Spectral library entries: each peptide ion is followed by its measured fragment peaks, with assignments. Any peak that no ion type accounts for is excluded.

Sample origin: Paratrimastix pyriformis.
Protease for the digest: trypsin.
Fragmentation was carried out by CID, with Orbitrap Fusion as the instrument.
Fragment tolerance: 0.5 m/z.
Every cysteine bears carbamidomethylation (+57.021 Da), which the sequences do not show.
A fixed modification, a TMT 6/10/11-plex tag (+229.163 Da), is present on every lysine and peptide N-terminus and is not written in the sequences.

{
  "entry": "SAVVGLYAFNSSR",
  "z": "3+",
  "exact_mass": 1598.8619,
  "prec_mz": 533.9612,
  "ions": [[262.2, 6, "y2"], [349.2, 8, "y3"], [378.8, 25, "b6²⁺"], [422.7, 17, "y7²⁺"], [446.2, 3, "y4-NH3"], [460.3, 63, "b7²⁺"], [463.2, 17, "y4"], [487.3, 3, "b3"], [495.9, 100, "b8²⁺"], [507.9, 5, "y9²⁺"], [569.4, 16, "b9²⁺"], [586.4, 6, "b4"], [592.3, 4, "y5-H2O"], [593.3, 9, "y5-NH3"], [610.3, 49, "y5"], [611.3, 7, "y5 M+1"], [643.4, 19, "b5"], [664.3, 3, "y6-NH3"], [669.9, 16, "b11²⁺"], [681.3, 32, "y6"], [682.3, 3, "y6 M+1"], [756.6, 36, "b6"], [919.7, 3, "b7"], [990.7, 3, "b8"]]
}
Confidence: firm, 99%

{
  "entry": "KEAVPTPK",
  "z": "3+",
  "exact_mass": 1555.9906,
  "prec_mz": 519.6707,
  "ions": [[336.4, 5, "y4²⁺"], [358.8, 15, "b2²⁺"], [394.3, 48, "b3²⁺"], [443.8, 100, "b4²⁺"], [473.3, 40, "y2"], [474.3, 4, "y2 M+1"], [492.3, 6, "b5²⁺"], [513.7, 24, "p-H2O³⁺"], [542.9, 13, "b6²⁺"], [671.5, 64, "y4"], [886.6, 13, "b4"]]
}
Confidence: firm, 99%